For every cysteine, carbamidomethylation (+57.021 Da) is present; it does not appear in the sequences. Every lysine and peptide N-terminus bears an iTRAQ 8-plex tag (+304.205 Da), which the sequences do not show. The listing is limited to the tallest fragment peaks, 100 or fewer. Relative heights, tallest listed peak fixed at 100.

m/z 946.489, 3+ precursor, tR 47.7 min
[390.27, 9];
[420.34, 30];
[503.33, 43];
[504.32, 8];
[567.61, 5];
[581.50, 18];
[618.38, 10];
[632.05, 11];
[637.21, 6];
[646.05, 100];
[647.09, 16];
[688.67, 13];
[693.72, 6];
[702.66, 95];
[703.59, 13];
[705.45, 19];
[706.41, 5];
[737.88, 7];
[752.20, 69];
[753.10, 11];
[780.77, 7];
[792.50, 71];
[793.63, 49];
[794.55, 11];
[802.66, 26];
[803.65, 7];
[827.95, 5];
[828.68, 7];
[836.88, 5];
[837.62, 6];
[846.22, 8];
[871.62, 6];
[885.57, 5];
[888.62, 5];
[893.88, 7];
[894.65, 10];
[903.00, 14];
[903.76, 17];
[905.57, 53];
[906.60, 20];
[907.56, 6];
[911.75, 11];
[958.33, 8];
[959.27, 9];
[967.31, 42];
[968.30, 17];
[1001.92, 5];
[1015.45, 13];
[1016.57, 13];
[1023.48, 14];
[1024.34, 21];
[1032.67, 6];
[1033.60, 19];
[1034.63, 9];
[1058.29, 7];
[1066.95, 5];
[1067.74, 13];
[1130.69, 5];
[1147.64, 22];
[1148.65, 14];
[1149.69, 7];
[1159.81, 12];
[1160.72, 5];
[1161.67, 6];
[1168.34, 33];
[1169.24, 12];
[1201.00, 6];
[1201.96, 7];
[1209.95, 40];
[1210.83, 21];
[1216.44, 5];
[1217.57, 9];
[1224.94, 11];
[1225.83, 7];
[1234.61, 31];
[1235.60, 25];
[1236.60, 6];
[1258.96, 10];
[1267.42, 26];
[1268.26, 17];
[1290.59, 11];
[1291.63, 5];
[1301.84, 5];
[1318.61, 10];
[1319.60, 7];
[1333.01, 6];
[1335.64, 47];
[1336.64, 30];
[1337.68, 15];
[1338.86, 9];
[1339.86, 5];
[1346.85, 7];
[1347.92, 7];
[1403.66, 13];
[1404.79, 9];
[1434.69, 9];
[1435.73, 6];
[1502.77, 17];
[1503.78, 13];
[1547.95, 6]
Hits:
  DLNRTQEELVTSNQLSSDLSQR: 0.99
Mods: only the fixed ones; Calculated mass: 2836.4469 Da; Intensity explained: 64%; From protein: Golgin subfamily A member 1 (Golga1, A6JEW1); Position in protein: 208-229; Residues whose order the peaks leave open: L2-Q6, S20-R22
Assignments: [(390.27, "y3"), (503.33, "y4"), (618.38, "y5"), (705.45, "y6"), (792.50, "y7"), (905.57, "y8"), (1033.60, "y9"), (1147.64, "y10"), (1234.61, "y11"), (1335.64, "y12"), (1434.69, "y13"), (1547.95, "y14"), (903.76, "y16++"), (1209.95, "y21++"), (420.34, "b1"), (1032.67, "b6"), (1161.67, "b7"), (581.50, "b7++"), (1290.59, "b8"), (646.05, "b8++"), (702.66, "b9++"), (1502.77, "b10"), (752.20, "b10++"), (802.66, "b11++"), (846.22, "b12++"), (903.00, "b13++"), (967.31, "b14++"), (1023.48, "b15++"), (1168.34, "b18++"), (1224.94, "b19++"), (1130.69, "y10-NH3"), (504.32, "y4 iso1"), (706.41, "y6 iso1"), (906.60, "y8 iso1"), (1034.63, "y9 iso1"), (1148.65, "y10 iso1"), (1235.60, "y11 iso1"), (1291.63, "b8 iso1"), (1336.64, "y12 iso1"), (1435.73, "y13 iso1"), (1503.78, "b10 iso1")]

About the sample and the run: This sample is of Rattus rattus origin. Sample conditions: material: INS-1E insulinoma cells; strain: INS-1E. Protease used: trypsin. The instrument was LTQ Orbitrap Velos, and the fragmentation method was CID. Expect fragment mass errors of up to 0.5 m/z.